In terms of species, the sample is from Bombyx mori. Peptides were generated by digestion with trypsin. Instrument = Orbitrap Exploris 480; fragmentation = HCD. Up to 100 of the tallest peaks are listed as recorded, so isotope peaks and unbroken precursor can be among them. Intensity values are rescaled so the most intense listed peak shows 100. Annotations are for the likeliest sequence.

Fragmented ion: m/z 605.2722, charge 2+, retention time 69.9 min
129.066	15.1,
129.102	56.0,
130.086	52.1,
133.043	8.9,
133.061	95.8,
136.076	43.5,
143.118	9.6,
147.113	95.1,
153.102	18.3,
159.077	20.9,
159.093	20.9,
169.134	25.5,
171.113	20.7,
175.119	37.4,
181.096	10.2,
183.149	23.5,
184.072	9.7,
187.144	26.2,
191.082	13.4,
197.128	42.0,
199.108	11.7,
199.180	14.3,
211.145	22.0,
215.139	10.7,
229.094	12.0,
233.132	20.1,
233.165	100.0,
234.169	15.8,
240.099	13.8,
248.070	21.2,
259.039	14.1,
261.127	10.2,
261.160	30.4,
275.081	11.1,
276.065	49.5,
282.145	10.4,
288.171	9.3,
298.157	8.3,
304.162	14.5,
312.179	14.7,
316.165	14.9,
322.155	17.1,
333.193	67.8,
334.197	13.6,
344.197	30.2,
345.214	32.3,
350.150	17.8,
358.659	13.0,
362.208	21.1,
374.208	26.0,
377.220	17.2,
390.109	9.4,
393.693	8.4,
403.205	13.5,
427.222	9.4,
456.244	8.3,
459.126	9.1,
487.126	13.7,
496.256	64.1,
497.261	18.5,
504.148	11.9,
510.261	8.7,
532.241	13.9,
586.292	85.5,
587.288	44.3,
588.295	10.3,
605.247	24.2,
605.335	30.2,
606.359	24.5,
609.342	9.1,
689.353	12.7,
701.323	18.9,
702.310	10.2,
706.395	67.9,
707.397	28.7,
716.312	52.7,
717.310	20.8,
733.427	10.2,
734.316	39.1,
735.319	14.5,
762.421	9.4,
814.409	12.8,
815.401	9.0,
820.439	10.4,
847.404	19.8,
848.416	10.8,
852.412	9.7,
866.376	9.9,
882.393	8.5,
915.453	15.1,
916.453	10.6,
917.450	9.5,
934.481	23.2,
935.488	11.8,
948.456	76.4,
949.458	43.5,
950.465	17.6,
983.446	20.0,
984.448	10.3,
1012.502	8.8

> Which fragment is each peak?
129.102 y1-H2O; 130.086 y1-NH3; 133.043 imm C(cam); 136.076 imm Y; 147.113 y1; 159.093 imm W; 248.070 a2; 276.065 b2; 316.165 y2-NH3; 333.193 y2; 334.197 y2 M+1; 374.208 internal PIY; 390.109 b3; 487.126 b4-NH3; 496.256 y3; 497.261 y3 M+1; 504.148 b4; 609.342 y4; 706.395 y5; 707.397 y5 M+1; 820.439 y6; 934.481 y7; 935.488 y7 M+1

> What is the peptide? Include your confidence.
  DC[Carbamidomethyl]NNPIYWK [high]

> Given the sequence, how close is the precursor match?
Referenced to the computed m/z of 605.2715, the error is +1.2 ppm.

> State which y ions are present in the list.
y1, y2, y3, y4, y5, y6 and y7.